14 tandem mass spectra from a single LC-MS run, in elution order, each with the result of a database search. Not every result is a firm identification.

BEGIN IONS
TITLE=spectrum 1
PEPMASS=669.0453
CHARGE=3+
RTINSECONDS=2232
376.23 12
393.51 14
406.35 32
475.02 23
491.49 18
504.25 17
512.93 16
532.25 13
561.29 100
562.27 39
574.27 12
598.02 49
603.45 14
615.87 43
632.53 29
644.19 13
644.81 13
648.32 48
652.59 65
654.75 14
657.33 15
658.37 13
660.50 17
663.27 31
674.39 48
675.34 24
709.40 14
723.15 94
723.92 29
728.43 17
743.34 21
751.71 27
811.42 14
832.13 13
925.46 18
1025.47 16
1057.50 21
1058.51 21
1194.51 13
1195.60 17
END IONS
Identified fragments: {"y1": 376.23, "y3": 504.25, "y4": 561.29, "y5": 674.39, "y6": 811.42, "y6^2": 406.35, "y7^2": 475.02, "y9^2": 603.45, "y14^2": 832.13, "b5": 743.34, "b8": 1057.50, "b9": 1194.51, "b9^2": 598.02, "b11^2": 723.15, "b12^2": 751.71, "y5-NH3 or b10-H2O^2": 657.33, "p-H2O^3": 663.27, "y4+i": 562.27, "y5+i": 675.34}
First choice: [TMT6plex]-LTIGEGQQ[Deamidated]HHLGGAK[TMT6plex]
Reliability: 0.55
Other possibilities: [TMT6plex]-LTIGEGQ[Deamidated]QHHLGGAK[TMT6plex], 0.45
The fragments leave the site open.

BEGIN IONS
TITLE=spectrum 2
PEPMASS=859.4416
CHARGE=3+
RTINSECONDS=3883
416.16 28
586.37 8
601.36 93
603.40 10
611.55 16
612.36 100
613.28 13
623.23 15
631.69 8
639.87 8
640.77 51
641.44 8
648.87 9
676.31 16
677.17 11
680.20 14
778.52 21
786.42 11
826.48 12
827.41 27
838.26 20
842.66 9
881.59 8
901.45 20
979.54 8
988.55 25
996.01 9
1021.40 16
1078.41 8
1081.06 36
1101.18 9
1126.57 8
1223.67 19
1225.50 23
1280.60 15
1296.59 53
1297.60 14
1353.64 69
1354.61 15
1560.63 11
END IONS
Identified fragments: {"y4": 601.36, "y6": 786.42, "y7": 901.45, "y10": 1126.57, "y11": 1223.67, "y11^2": 612.36, "y12": 1280.60, "y12^2": 640.77, "y13^2": 676.31, "y15^2": 778.52, "y20^2": 996.01, "y22^2": 1081.06, "b2": 416.16, "b4": 586.37, "b9": 1021.40, "b10": 1078.41, "b11": 1225.50, "b12": 1296.59, "b12^2": 648.87, "b13": 1353.64, "b17^2": 838.26, "b20^2": 988.55, "b23^2": 1101.18, "b12-H2O^2": 639.87, "b20-H2O^2": 979.54, "b12+i": 1297.60, "b13+i": 1354.61}
First choice: [TMT6plex]-GEP[Oxidation]GPP[Oxidation]GPAGFAGPPGADGQPGAK[TMT6plex]
Reliability: 0.35
Other possibilities: other, 0.65

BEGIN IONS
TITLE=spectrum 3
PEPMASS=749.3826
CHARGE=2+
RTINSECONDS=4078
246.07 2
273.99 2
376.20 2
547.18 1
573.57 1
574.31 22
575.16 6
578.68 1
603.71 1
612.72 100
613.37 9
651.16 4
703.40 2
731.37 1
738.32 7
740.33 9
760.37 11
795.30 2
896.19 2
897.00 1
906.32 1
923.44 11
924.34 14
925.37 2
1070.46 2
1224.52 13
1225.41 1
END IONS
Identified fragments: {"y1": 376.20, "y3": 574.31, "y4": 703.40, "y5": 760.37, "y6": 923.44, "y9": 1224.52, "y9^2": 612.72, "b5": 575.16, "b6": 738.32, "b7": 795.30, "b8": 924.34, "a2": 246.07, "a8": 896.19, "p-H2O^2": 740.33, "b8+i": 925.37, "y9+i": 1225.41}
First choice: C[Carbamidomethyl]LPGFYGEPTK[TMT6plex]
Reliability: 0.99
Other possibilities: n/a
Modified residues: carbamidomethylation on C1 and a TMT 6/10/11-plex tag on K11
Calculated mass: 1496.7536 Da
Mass error: -2.0 ppm
Backbone bonds with an ion: 6 of 10
Order not fixed by the main ion series: C1-L2, P3-F5, P9-T10

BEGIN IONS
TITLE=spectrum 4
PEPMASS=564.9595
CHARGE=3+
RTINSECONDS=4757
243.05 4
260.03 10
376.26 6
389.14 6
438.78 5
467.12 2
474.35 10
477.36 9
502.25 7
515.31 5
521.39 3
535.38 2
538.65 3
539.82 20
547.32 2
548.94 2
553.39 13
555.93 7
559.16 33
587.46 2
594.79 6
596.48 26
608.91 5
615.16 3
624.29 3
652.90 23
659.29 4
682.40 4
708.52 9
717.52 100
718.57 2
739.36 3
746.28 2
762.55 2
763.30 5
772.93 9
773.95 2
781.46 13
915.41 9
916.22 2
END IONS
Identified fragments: {"y1": 376.26, "y2": 477.36, "y3": 624.29, "y4": 739.36, "y5^2": 438.78, "y6^2": 474.35, "y7^2": 539.82, "y8^2": 596.48, "y9^2": 652.90, "y10^2": 717.52, "y11^2": 781.46, "b2": 260.03, "b3": 389.14, "b4": 502.25, "b6": 746.28, "b9^2": 535.38, "b10^2": 608.91, "b11^2": 659.29, "y10-H2O^2": 708.52, "b2-NH3": 243.05, "p-H2O^3": 559.16}
First choice: MQELLMAHDFTK[TMT6plex]
Reliability: 0.99
Other possibilities: n/a
Modified residues: a TMT 6/10/11-plex tag on K12
Calculated mass: 1691.8578 Da
Mass error: -0.7 ppm
Backbone bonds with an ion: 11 of 11
Order not fixed by the main ion series: none

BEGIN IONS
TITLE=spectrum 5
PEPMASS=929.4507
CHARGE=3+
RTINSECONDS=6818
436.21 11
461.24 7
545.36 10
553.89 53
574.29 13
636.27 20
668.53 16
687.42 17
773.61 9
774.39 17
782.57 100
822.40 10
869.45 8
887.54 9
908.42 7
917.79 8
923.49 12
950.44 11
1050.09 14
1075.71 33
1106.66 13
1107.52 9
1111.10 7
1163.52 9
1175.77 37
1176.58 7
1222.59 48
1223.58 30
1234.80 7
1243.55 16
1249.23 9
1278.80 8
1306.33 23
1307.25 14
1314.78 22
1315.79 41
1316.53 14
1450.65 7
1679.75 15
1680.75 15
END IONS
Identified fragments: {"y3": 436.21, "y5": 636.27, "y7": 822.40, "y8": 950.44, "y9^2": 553.89, "y11^2": 668.53, "y13^2": 782.57, "y18^2": 1050.09, "y20^2": 1163.52, "y21^2": 1243.55, "b2": 461.24, "b3": 574.29, "b4": 687.42, "b5": 774.39, "b6": 887.54, "b9": 1222.59, "b11": 1450.65, "b13": 1679.75, "b17^2": 1075.71, "b18^2": 1111.10, "b19^2": 1175.77, "b20^2": 1249.23, "b21^2": 1306.33, "y21-NH3^2": 1234.80, "b6-H2O": 869.45, "y19^2 or y9": 1106.66, "p-H2O^3": 923.49, "b9+i": 1223.58, "b13+i": 1680.75}
First choice: [TMT6plex]-AC[Carbamidomethyl]LISLGYDVENDRQGEAEFNR with an M+1 precursor
Reliability: 0.90
Other possibilities: n/a
Modified residues: a TMT 6/10/11-plex tag on the N-terminus and carbamidomethylation on C2
Calculated mass: 2784.3340 Da
Backbone bonds with an ion: 16 of 21
Order not fixed by the main ion series: G7-D9, V10-E11, N12-D13, G16-E17

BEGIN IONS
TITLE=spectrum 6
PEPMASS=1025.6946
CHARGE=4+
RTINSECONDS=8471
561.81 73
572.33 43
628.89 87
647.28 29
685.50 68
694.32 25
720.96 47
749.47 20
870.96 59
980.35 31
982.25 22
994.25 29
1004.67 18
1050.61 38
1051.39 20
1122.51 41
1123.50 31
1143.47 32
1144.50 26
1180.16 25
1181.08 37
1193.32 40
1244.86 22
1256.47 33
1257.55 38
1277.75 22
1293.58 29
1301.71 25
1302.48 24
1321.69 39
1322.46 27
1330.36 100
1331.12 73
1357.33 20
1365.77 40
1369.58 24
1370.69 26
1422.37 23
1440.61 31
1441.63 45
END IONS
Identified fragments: {"y4": 694.32, "y8": 1122.51, "y8^2": 561.81, "y10": 1293.58, "y10^2": 647.28, "y17^2": 1050.61, "y19^2": 1180.16, "y20^2": 1244.86, "y22^2": 1330.36, "y23^2": 1365.77, "y24^2": 1422.37, "b6": 980.35, "b7": 1143.47, "b8": 1256.47, "b9": 1369.58, "b10": 1440.61, "b11^2": 749.47, "y21^2 or b20-H2O^2": 1301.71, "y8+i": 1123.50, "b7+i": 1144.50, "b9+i": 1370.69}
First choice: [TMT6plex]-C[Carbamidomethyl]EC[Carbamidomethyl]PFGYILAGNEC[Carbamidomethyl]VDTDEC[Carbamidomethyl]SVGNPC[Carbamidomethyl]GNGTC[Carbamidomethyl]K[TMT6plex] with an M+1 precursor
Reliability: 0.90
Other possibilities: n/a
Modified residues: a TMT 6/10/11-plex tag on the N-terminus, carbamidomethylation on C1, carbamidomethylation on C3, carbamidomethylation on C14, carbamidomethylation on C20, carbamidomethylation on C26, carbamidomethylation on C31 and a TMT 6/10/11-plex tag on K32
Calculated mass: 4097.7398 Da
Backbone bonds with an ion: 12 of 31
Order not fixed by the main ion series: C1-G6, C14-V15, D16-V22, G23-N24, P25-N28, G29-K32

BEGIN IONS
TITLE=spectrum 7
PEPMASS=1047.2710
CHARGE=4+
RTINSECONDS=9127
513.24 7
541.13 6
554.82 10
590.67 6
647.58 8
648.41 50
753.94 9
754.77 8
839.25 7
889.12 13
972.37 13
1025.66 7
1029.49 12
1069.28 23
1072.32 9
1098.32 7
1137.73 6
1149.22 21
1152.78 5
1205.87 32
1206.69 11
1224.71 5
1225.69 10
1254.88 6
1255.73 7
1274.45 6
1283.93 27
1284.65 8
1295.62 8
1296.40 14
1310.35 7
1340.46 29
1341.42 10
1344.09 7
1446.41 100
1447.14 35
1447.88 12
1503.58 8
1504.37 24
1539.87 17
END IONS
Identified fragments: {"y4": 541.13, "y10": 1224.71, "y20^2": 1205.87, "y21^2": 1255.73, "y22^2": 1283.93, "y23^2": 1340.46, "y25^2": 1446.41, "y26^2": 1504.37, "y27^2": 1539.87, "y33^3": 1225.69, "b3": 513.24, "b9^2": 554.82, "b13^2": 753.94, "b15^2": 839.25, "b21^2": 1152.78, "b24-H2O^2": 1344.09, "b23^2 or y35^3": 1296.40}
First choice: [TMT6plex]-APDAGGC[Carbamidomethyl]LHADPDLGVLC[Carbamidomethyl]PTGC[Carbamidomethyl]QLQEALLQQ[Deamidated]ERPIR
Reliability: 0.10
Other possibilities: [TMT6plex]-APDAGGC[Carbamidomethyl]LHADPDLGVLC[Carbamidomethyl]PTGC[Carbamidomethyl]QLQEALLQ[Deamidated]QERPIR, 0.10; [TMT6plex]-APDAGGC[Carbamidomethyl]LHADPDLGVLC[Carbamidomethyl]PTGC[Carbamidomethyl]QLQ[Deamidated]EALLQQERPIR, 0.05; other, 0.75
The fragments leave the site open.

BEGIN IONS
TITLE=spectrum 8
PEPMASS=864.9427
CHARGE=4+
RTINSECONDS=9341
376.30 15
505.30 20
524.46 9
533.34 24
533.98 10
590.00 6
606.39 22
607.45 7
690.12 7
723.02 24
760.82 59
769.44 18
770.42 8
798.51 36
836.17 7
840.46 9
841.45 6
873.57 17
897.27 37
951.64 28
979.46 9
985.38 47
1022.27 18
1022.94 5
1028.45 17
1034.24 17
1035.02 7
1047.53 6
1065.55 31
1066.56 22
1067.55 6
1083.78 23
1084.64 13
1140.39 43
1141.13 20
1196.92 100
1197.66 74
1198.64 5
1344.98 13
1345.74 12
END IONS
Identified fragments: {"y1": 376.30, "y2": 505.30, "y3": 606.39, "y4": 769.44, "y5": 840.46, "y8": 1065.55, "y8^2": 533.34, "b15^2": 836.17, "b19^2": 1034.24, "b20^2": 1083.78, "b20^3": 723.02, "b21^2": 1140.39, "b21^3": 760.82, "b22^2": 1196.92, "b22^3": 798.51, "b26^2": 1344.98, "b26^3": 897.27, "y8-H2O": 1047.53, "b8-H2O": 979.46, "y3+i": 607.45, "y4+i": 770.42, "y5+i": 841.45, "y8+i": 1066.56}
First choice: DC[Carbamidomethyl]FIIYQGHHGDVGAPIADVILPGAAYTEK[TMT6plex]
Reliability: 0.90
Other possibilities: n/a
Modified residues: carbamidomethylation on C2 and a TMT 6/10/11-plex tag on K30
Calculated mass: 3455.7387 Da
Mass error: +0.9 ppm
Backbone bonds with an ion: 10 of 29
Order not fixed by the main ion series: D1-A15, P16-D19, P23-A25

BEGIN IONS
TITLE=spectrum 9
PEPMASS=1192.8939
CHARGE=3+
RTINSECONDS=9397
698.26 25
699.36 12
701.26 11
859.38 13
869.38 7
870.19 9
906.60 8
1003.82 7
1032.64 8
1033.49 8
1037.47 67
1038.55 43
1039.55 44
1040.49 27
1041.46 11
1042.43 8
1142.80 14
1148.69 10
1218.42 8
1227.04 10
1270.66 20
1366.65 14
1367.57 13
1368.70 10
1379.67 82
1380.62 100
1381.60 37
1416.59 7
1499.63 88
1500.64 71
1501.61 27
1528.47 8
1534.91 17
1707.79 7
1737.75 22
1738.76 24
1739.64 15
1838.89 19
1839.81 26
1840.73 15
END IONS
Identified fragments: {"y8": 859.38, "y10": 1033.49, "y13": 1218.42, "y16": 1499.63, "y21": 1838.89, "b7": 906.60, "b8": 1037.47, "b12": 1379.67, "b16": 1737.75, "b16^2": 869.38, "b20^2": 1003.82, "b8+i": 1038.55, "y16+i": 1500.64, "b16+i": 1738.76, "y21+i": 1839.81}
First choice: [TMT6plex]-LYQSAGGMPGGMPGGFPGGGAPPSGGASSGPTIEEVD with an M+1 precursor
Reliability: 0.60
Other possibilities: other, 0.40

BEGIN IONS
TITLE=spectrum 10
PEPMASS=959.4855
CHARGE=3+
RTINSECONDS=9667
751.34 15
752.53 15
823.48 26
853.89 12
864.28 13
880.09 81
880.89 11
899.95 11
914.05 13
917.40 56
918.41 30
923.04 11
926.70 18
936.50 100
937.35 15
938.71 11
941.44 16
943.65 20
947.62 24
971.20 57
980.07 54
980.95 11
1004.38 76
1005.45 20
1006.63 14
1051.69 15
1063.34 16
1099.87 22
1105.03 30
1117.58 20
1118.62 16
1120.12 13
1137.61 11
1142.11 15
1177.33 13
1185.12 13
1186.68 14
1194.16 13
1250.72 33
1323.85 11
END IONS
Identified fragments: {"y6": 917.40, "y7": 1004.38, "y8": 1117.58, "b12^2": 823.48, "b13^2": 880.09, "b14^2": 936.50, "b15^2": 980.07, "b19^2": 1194.16, "b20^2": 1250.72, "b19-H2O^2": 1185.12, "y6+i": 918.41, "y7+i": 1005.45, "y8+i": 1118.62}
First choice: [TMT6plex]-FPEDHTAESIC[Carbamidomethyl]ELLSPTDDLK[TMT6plex] with an M+1 precursor
Reliability: 0.90
Other possibilities: n/a
Modified residues: a TMT 6/10/11-plex tag on the N-terminus, carbamidomethylation on C11 and a TMT 6/10/11-plex tag on K21
Calculated mass: 2874.4363 Da
Backbone bonds with an ion: 6 of 20
Order not fixed by the main ion series: F1-E12, P16-D19

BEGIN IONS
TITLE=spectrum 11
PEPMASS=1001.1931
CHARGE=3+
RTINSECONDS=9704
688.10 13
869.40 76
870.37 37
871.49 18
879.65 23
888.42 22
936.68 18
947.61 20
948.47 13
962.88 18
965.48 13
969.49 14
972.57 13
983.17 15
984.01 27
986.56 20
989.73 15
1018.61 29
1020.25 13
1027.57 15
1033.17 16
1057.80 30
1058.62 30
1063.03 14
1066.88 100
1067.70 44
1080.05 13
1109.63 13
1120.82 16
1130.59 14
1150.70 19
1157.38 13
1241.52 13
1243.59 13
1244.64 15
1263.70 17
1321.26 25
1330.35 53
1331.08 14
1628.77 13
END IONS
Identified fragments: {"y8": 888.42, "y10": 1130.59, "y11": 1243.59, "y16": 1628.77, "y18^2": 947.61, "y19^2": 983.17, "y20^2": 1018.61, "y21^2": 1066.88, "y26^2": 1330.35, "b6": 869.40, "b17^2": 936.68, "b19^2": 1057.80, "b21^2": 1150.70, "b23^2": 1263.70, "b18-H2O^2": 984.01, "b24^2 or y26-H2O^2": 1321.26, "b6+i": 870.37}
First choice: [TMT6plex]-LPGAWDPAAHQGGN[Deamidated]GVLLEGELIDVSR
Reliability: 0.80
Other possibilities: [TMT6plex]-LPGAWDPAAHQ[Deamidated]GGNGVLLEGELIDVSR, 0.05; other, 0.15
The fragments leave the site open.

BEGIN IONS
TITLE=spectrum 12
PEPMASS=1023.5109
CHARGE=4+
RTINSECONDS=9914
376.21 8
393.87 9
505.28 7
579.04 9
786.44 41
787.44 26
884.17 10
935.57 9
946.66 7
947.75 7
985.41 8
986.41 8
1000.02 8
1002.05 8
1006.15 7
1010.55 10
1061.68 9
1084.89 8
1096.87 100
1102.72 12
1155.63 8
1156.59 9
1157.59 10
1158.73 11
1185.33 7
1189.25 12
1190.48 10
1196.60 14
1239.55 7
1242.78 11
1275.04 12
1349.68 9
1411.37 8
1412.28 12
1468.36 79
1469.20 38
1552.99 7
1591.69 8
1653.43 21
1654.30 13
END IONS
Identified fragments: {"y1": 376.21, "y2": 505.28, "y5": 786.44, "y5^2": 393.87, "y9": 1156.59, "y9^2": 579.04, "b26^2": 1468.36, "b30^2": 1653.43, "b17-H2O^2": 946.66, "y5+i": 787.44}
First choice: [TMT6plex]-GHDLSPLASDILTN[Deamidated]TSGSMDEGDDYLPATTPALEK[TMT6plex]
Reliability: 0.30
Other possibilities: [TMT6plex]-GHDLSPLASDILTNTSGSMDEGDDYLPATTPALEK[TMT6plex] with an M+1 precursor, 0.25; other, 0.45
The 1 Da shift has two readings: isotope or deamidation.

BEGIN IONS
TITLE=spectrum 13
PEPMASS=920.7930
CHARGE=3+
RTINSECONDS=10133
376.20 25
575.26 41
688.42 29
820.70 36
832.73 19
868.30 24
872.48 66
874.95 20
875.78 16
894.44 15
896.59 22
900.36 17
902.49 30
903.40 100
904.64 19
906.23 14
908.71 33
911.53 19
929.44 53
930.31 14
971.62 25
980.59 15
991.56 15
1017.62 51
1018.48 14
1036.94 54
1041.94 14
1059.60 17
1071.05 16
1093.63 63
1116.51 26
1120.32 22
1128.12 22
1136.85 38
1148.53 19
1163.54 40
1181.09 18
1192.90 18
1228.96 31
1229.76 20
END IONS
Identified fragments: {"y5": 575.26, "y9": 1017.62, "y10": 1116.51, "y17^2": 929.44, "b7": 903.40, "b15^2": 872.48, "b17^2": 980.59, "b19^2": 1093.63, "b20^2": 1136.85, "b17-H2O^2": 971.62, "b20-H2O^2": 1128.12, "b21-H2O^2": 1163.54, "y6 or b4": 688.42, "y20^2 or b18^2": 1036.94, "y9+i": 1018.48}
First choice: [TMT6plex]-GQLC[Carbamidomethyl]SGAPGEQDSQVSEILSALER
Reliability: 0.90
Other possibilities: n/a
Modified residues: a TMT 6/10/11-plex tag on the N-terminus and carbamidomethylation on C4
Calculated mass: 2759.3599 Da
Mass error: -1.0 ppm
Backbone bonds with an ion: 6 of 23
Order not fixed by the main ion series: G1-A7, P8-Q14, S16-E17, A21-R24

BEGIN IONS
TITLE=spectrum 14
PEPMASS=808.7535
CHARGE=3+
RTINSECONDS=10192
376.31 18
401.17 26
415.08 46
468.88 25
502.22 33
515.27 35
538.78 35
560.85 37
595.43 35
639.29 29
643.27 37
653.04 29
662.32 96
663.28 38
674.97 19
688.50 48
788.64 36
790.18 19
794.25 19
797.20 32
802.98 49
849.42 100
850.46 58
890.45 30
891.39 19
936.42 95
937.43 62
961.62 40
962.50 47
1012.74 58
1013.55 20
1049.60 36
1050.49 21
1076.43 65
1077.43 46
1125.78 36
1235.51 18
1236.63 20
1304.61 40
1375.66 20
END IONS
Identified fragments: {"y3": 401.17, "y4": 502.22, "y5": 639.29, "y7": 849.42, "y8": 936.42, "y8^2": 468.88, "y9": 1049.60, "y10^2": 560.85, "y11": 1235.51, "y12^2": 674.97, "b3": 515.27, "b4": 662.32, "b6": 890.45, "b8": 1076.43, "b10": 1304.61, "b10^2": 653.04, "b11": 1375.66, "b11^2": 688.50, "b13^2": 788.64, "b16^2": 962.50, "b17^2": 1012.74, "b19^2": 1125.78, "p-H2O^3": 802.98, "b4+i": 663.28, "y7+i": 850.46, "b6+i": 891.39, "y8+i": 937.43, "y9+i": 1050.49, "b8+i": 1077.43}
First choice: [TMT6plex]-GVEFPMADLDALSPIHTPQ[Deamidated]R
Reliability: 0.95
Other possibilities: n/a
Modified residues: a TMT 6/10/11-plex tag on the N-terminus and deamidation on Q19
Calculated mass: 2423.2358 Da
Mass error: +1.2 ppm
Backbone bonds with an ion: 13 of 19
Order not fixed by the main ion series: G1-E3, P5-M6, A7-D8, P14-I15, P18-Q19

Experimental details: Species sampled: Homo sapiens. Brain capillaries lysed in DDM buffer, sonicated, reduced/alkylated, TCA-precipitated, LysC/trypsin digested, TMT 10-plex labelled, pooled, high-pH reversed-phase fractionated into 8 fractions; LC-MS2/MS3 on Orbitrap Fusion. Digestion: trypsin. Spectra were acquired by CID fragmentation; the instrument was Orbitrap Fusion. MS2 resolution: low (0.5 m/z tolerance).